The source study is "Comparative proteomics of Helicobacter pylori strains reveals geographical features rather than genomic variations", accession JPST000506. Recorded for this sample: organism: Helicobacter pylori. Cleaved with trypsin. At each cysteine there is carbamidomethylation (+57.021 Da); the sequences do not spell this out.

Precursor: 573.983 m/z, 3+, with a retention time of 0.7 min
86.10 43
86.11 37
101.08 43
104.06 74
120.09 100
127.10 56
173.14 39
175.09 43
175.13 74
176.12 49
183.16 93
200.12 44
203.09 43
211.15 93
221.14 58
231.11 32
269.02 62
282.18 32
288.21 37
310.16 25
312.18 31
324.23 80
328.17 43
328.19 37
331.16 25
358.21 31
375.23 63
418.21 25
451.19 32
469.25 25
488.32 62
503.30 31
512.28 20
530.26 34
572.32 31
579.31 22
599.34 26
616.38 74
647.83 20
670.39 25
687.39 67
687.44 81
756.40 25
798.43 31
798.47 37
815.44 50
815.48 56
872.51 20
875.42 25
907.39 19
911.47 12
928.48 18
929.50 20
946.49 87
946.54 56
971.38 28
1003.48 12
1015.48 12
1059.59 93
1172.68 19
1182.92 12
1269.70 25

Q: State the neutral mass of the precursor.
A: 1718.927 Da; that is (m/z − 1.00728) times 3.

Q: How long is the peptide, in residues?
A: Residue count: 15.

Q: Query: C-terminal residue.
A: Residue: arginine (R).

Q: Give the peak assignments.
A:
ion	m/z
y2	288.21
y3-17	358.21
y3	375.23
b4	451.19
y4	488.32
y5-17	599.34
y5	616.38
y6-17	670.39
b7-18	756.40
y7	815.48
y8-17	929.50
y9	1059.59
y10	1172.68

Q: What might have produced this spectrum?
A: AMFTPLIMQAQLSLR (high)

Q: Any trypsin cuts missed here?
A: The peptide contains none.